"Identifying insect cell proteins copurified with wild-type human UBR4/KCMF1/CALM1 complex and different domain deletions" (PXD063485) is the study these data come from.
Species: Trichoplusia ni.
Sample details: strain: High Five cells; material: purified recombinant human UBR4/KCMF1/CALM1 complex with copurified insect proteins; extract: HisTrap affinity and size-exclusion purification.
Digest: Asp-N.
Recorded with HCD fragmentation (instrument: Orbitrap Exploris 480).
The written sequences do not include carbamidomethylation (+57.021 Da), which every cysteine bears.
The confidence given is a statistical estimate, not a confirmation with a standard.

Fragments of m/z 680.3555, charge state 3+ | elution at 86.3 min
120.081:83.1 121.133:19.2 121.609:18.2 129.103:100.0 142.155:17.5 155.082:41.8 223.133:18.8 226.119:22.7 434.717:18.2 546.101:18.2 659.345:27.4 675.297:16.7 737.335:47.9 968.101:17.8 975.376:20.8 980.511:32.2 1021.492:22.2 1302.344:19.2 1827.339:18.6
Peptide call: PGAGTFKIFVGNLSDKTTDA
Reliability: strong
Precursor mass error: +3.7 ppm | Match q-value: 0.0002 | From protein: RNA-binding protein lark isoform X1 (LOC113503671, A0A7E5WLF9) | Location: 2-21 | Organism: Trichoplusia ni | Precursor neutral mass: 2038.045 Da | Order not shown by the fragments: P1-G2, G4-K7, I8-V10, G11-L13, S14-A20
Peak assignments: 737.335 y7; 1021.492 y10 +GNL; 155.082 b2 +PG; 226.119 b3 +A; 659.345 b7; 120.081 imm. F